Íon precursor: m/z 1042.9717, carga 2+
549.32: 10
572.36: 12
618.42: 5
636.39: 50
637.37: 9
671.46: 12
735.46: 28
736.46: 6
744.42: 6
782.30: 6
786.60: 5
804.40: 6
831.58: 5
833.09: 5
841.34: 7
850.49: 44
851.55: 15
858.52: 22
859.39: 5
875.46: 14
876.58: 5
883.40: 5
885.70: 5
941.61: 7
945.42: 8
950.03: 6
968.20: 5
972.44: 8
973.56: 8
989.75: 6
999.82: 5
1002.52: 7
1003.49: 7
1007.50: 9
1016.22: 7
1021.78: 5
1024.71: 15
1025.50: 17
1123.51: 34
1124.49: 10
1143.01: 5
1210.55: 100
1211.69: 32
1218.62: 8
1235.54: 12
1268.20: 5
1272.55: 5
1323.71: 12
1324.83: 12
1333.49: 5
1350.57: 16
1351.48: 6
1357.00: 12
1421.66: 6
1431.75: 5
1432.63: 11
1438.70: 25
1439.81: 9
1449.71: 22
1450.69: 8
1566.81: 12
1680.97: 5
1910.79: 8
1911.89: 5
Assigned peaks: 1210.55 is y10, 636.39 is y5, 850.49 is y7, 1123.51 is y9, 1211.69 is y10 isotope, 735.46 is y6, 1438.70 is y12, 858.52 is b8-NH3, 1449.71 is b13, 1350.57 is b12, 851.55 is y7 isotope, 875.46 is b8, 1324.83 is y11 isotope, 1323.71 is y11, 1566.81 is y13, 1235.54 is b11, 1432.63 is b13-NH3, 549.32 is y4, 1124.49 is y9 isotope, 637.37 is y5 isotope, 1007.50 is y17^2, 1439.81 is y12 isotope, 1450.69 is b13 isotope, 1910.79 is b17, 945.42 is b9-NH3, 1218.62 is b11-NH3, 950.03 is y16^2, 1351.48 is b12 isotope, 736.46 is y6 isotope, 744.42 is b7-H2O, 618.42 is y5-H2O, 1431.75 is b13-H2O, 1680.97 is y14, 1911.89 is b17 isotope, 859.39 is b8-NH3 isotope, 876.58 is b8 isotope
First choice: ADAFNQDISSWDVSNM[Oxidation]IR
Confidence: 0.99
Mods: oxidation on M16
Chemical formula: C88H133N25O32S
Theoretical neutral mass: 2083.9269 Da
Error: +0.9 ppm
Share of listed intensity explained: 75%
Backbone bonds with an ion: 13 of 17
Measured neutral mass: 2083.929 Da

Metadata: The study covers Bathymodiolus thermophilus and Bathymodiolus azoricus. Experimental condition: material: gill tissue. The peptides come from proteins digested with trypsin. Expect fragment mass errors of up to 0.5 m/z.